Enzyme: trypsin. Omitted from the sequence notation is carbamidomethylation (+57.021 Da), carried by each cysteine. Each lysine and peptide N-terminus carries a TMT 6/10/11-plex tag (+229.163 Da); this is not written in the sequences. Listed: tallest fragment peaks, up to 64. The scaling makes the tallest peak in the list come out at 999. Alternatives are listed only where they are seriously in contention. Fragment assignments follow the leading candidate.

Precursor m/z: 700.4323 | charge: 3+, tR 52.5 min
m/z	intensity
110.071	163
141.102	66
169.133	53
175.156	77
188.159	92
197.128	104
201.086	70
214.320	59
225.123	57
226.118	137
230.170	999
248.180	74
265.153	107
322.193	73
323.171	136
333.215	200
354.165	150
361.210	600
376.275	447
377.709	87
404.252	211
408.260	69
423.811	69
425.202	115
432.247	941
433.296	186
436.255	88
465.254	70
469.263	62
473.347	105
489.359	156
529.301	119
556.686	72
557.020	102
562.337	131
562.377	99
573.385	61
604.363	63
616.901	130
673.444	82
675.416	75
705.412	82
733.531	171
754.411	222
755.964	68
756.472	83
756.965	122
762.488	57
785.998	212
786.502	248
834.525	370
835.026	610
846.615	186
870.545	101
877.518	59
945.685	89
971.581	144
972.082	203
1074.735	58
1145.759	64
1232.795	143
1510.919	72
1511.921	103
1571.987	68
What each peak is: 201.086 = AE internal, 226.118 = PQ internal, 230.170 = whole tag, 323.171 = PPQ internal, 333.215 = a1+, 361.210 = b1+, 376.275 = y1+, 404.252 = a2+, 423.811 = y3++, 432.247 = b2+, 436.255 = PPQI internal, 473.347 = y4++, 529.301 = b3+, 556.686 = y11+++, 557.020 = y11+++ iso1, 573.385 = y6++, 616.901 = y7++, 673.444 = y8++, 733.531 = y2+, 754.411 = b5+, 785.998 = y10++, 786.502 = y10++ iso1, 834.525 = y11++, 835.026 = y11++ iso1, 846.615 = y3+, 945.685 = y4+, 1074.735 = y5+, 1145.759 = y6+, 1232.795 = y7+
Sequences that fit:
  MAPPQISAEVLKK	99%
Elemental formula: C87[13C]12H170N19[15N]3O24S | Theoretical neutral mass: 2098.2793 Da | Intensity explained: 67% | Backbone bonds with an ion: 11 of 12 | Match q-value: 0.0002 | Observed mass: 2098.275 Da